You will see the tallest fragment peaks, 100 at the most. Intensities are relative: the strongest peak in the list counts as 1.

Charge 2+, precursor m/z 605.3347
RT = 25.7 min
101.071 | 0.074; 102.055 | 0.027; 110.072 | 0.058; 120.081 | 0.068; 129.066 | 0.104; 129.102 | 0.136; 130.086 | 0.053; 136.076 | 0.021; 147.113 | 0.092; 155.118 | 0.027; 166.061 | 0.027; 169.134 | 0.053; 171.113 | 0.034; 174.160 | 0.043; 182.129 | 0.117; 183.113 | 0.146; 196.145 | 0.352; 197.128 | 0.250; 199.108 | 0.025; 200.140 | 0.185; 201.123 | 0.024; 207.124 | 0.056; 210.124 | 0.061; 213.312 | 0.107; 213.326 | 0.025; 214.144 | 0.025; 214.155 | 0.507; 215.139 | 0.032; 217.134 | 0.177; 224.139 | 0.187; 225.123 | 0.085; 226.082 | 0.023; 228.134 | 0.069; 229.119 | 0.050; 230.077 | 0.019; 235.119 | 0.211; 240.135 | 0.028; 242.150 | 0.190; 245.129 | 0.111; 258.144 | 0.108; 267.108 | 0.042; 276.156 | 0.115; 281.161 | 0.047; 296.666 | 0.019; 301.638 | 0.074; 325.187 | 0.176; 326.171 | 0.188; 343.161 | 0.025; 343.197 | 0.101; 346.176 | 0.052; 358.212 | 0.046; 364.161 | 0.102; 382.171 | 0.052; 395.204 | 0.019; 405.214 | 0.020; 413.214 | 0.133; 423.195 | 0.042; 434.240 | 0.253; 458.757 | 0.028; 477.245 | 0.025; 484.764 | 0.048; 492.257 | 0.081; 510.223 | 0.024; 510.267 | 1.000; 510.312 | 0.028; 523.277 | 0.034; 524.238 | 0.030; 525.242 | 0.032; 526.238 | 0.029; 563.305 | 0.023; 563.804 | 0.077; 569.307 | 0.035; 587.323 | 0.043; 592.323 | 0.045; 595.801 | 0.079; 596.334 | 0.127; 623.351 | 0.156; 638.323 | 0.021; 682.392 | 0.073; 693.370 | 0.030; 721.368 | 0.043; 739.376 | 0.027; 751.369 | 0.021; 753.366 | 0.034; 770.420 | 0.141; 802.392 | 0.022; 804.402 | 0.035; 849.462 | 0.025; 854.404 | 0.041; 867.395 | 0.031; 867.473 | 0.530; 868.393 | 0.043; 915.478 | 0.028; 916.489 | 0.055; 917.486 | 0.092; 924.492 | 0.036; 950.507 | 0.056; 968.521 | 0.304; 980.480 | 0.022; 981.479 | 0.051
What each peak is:
147.113,y1 +K
276.156,y2 +E
413.214,y3 +H
510.267,y4 +P
623.351,y5 +L
770.420,y6 +F
867.473,y7 +P
434.240,y7++
968.521,y8 +T
484.764,y8++
242.150,b2 +QI
343.197,b3 +T
587.323,b5 +PF
129.102,y1-H2O
130.086,y1-NH3
258.144,y2-H2O
395.204,y3-H2O
492.257,y4-H2O
849.462,y7-H2O
950.507,y8-H2O
224.139,b2-H2O
225.123,b2-NH3
325.187,b3-H2O
326.171,b3-NH3
569.307,b5-H2O
682.392,b6-H2O
917.486,b8-NH3
458.757,b8-H2O++
523.277,b9-H2O++
101.071,a1
214.155,a2
596.334,prec-H2O++
171.113,int TP-CO
197.128,int IT-H2O
199.108,int TP
207.124,int PH-CO
215.139,int IT
217.134,int PF-CO
235.119,int PH
245.129,int PF
267.108,int HE
346.176,int TPF
358.212,int PFL
364.161,int PHE
477.245,int LPHE
592.323,int PFLPH
721.368,int PFLPHE
102.055,E immonium
110.072,H immonium
120.081,F immonium
Proposed sequence: QITPFLPHEK
How sure: almost certain, 99%
Close rivals: none found
Calculated monoisotopic mass: 1208.6554 Da; Precursor mass error: -0.4 ppm; Matched intensity: 72%; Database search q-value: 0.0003; Protein: Fetuin-B (hrg.L, A0A1L8G9Z5); Location: 445-454; Organism: Xenopus laevis

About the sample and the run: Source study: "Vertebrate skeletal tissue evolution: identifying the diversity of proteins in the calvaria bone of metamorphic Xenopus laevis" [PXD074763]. Sampled organism(s): Xenopus laevis. Conditions of this sample: material: calvaria bone (frontoparietal); time: stage NF60 (metamorphic tadpole). The proteins underwent trypsin digestion. Acquisition: HCD on Q Exactive HF-X.